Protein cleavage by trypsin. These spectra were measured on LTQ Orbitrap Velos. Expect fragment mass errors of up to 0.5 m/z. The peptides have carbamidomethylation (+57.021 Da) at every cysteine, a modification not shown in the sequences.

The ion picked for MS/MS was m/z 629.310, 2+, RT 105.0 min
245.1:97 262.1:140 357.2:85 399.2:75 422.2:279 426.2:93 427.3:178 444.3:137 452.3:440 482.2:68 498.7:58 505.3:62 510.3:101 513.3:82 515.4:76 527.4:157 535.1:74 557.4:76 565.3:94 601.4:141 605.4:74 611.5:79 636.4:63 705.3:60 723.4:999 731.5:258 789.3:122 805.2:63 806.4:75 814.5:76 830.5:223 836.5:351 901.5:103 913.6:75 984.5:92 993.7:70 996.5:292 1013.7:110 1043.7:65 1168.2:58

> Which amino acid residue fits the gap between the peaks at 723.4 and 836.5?
The difference is 113.1, which corresponds to leucine or isoleucine (L/I), residue mass 113.1.

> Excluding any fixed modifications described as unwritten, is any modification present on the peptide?
No.

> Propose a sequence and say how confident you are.
* FNCITGLYNR: 99%

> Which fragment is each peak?
245.1 b2-NH3; 262.1 b2; 422.2 b3; 452.3 y3; 565.3 y4; 605.4 y5-NH3; 636.4 b5; 705.3 y6-H2O; 723.4 y6; 806.4 b7; 836.5 y7; 996.5 y8

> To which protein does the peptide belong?
Prohibitin (CGC20_0900, A0A504X8Z3), residues 64 to 73 (other genes whose proteins hold it: 1).

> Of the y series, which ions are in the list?
y3, y4, y6, y7 and y8.

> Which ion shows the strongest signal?
The peak at m/z 723.4 belongs to y6, i.e. the last 6 residues (TGLYNR), charge 1+.

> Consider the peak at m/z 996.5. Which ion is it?
That's y8 at m/z 996.5, in other words the last 8 residues (CITGLYNR), charge 1+.